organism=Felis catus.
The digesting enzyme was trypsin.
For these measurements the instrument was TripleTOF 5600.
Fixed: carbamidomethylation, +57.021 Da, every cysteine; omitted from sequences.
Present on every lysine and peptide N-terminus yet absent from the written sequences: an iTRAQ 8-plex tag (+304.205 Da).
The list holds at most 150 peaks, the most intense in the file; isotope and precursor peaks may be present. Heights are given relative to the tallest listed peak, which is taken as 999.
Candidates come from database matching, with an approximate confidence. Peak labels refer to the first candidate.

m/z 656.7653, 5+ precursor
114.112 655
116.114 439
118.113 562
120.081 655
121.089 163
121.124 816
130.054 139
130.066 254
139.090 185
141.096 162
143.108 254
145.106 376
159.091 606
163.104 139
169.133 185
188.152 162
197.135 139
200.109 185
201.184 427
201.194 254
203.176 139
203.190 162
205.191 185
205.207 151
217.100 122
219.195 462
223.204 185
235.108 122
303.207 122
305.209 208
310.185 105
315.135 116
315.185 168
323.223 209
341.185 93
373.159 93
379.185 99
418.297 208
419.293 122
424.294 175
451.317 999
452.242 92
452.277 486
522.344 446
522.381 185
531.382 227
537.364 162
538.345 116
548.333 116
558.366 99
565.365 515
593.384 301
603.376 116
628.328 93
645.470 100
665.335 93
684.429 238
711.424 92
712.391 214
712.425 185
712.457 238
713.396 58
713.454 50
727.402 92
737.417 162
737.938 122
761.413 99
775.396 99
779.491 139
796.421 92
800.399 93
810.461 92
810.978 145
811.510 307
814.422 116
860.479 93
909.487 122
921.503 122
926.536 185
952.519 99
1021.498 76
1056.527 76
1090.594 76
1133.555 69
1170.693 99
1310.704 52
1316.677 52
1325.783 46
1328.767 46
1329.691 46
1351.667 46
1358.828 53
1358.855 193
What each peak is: 451.32 y1; 522.34 y2; 593.38 y3; 452.28 b1; 565.37 b2; 712.43 b3; 811.51 b4; 926.54 b5; 1358.83 b6; 810.46 b8^2; 952.52 y15-18^2; 424.29 a1; 537.36 a2; 684.43 a3; 159.09 imm. W; 114.11 reporter; 116.11 reporter; 118.11 reporter
Likeliest peptide: FLFVDKNFVNSPVAQADWAAK (90%)
Modifications: only the fixed ones; Formula: C133[13C]21H235N36[15N]3O39; Calculated mass: 3278.8220 Da; Matched intensity: 35%; Backbone bonds with an ion: 10 of 20; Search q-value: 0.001; Source protein: Myosin heavy chain 11 (MYH11, A0ABI7XLU1); Neutral mass: 3278.790 Da